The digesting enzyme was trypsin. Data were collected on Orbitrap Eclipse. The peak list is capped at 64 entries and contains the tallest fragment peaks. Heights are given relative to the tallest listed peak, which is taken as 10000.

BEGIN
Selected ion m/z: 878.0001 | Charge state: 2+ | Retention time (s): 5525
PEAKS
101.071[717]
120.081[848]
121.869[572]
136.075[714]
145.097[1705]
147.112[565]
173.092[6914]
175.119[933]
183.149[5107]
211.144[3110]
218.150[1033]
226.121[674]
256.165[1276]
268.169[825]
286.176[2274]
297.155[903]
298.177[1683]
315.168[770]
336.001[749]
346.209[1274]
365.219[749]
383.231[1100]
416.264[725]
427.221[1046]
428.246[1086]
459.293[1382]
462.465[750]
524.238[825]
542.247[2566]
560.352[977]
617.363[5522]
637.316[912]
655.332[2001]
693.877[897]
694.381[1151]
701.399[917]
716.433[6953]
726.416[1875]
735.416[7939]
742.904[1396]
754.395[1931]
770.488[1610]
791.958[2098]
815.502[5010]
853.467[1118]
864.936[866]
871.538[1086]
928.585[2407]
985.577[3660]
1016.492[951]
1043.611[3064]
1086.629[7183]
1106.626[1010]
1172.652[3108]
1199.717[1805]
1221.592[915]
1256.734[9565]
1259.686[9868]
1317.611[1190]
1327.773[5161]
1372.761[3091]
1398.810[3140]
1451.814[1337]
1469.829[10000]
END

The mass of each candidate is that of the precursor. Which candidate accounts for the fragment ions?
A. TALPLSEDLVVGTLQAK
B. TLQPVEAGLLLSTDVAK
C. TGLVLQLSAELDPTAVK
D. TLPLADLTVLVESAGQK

A fits best.

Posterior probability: 0.99
Marked peaks:
y1 147.112
y2 218.150
y3 346.209
y4 459.293
y6 617.363
y7 716.433
y8 815.502
y9 928.585
y10 1043.611
y11 1172.652
y12 1259.686
y13 1372.761
y14 1469.829
y14^2 735.416
y15^2 791.958
b2 173.092
b3 286.176
b4 383.231
y14-H2O 1451.814
y14-H2O^2 726.416
b3-H2O 268.169
b4-H2O 365.219
b7-H2O 694.381
a2 145.097
internal-LP-CO 183.149
internal-LP 211.144
internal-VVG 256.165
internal-PLS 298.177
internal-PLSE 427.221
internal-PLSED 542.247
internal-PLSEDL 655.332
imm Q 101.071
Another precursor seems to contribute: TALAAAGLTNTGALIAGLR [z=2] - y1 175.119, y4 416.264, y8 770.488, y9 871.538, y10 985.577, y11 1086.629, y12 1199.717, y13 1256.734, y14 1327.773, y15 1398.810